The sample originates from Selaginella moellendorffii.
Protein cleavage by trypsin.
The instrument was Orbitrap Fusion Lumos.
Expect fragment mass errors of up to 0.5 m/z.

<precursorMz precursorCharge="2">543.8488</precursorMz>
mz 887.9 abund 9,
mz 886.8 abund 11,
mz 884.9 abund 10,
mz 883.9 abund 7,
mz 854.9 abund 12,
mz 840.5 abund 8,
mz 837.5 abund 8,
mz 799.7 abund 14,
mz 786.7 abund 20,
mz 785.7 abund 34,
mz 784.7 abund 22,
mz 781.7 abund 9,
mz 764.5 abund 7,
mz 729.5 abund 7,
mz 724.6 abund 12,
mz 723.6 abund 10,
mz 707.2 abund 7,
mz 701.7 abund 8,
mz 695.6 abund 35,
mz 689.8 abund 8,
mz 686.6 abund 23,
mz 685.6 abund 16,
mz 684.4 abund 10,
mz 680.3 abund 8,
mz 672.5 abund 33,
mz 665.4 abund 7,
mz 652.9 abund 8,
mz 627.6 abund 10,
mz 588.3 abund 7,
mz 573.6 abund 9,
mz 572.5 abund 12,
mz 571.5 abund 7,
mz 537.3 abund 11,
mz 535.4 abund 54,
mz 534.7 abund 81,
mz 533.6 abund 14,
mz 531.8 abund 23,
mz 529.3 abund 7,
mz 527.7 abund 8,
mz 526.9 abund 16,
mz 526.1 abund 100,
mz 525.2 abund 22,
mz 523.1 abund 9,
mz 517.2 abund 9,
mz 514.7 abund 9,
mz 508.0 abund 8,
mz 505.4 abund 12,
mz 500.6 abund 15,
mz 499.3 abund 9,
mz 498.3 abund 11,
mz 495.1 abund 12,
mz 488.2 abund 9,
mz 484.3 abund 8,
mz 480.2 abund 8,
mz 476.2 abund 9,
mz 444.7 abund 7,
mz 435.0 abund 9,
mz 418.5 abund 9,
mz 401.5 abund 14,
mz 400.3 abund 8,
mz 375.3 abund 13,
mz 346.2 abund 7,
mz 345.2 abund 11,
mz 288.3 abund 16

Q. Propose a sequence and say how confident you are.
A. VTTLTAVLIR
Chance of being right: 99%

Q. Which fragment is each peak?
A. 288.3 (y2+), 401.5 (y3+), 500.6 (y4+), 534.7 (precursor-H2O++), 571.5 (y5+), 672.5 (y6+), 686.6 (b7+), 781.7 (b8-H2O+), 785.7 (y7+), 786.7 (y7+ isotope), 799.7 (b8+), 886.8 (y8+)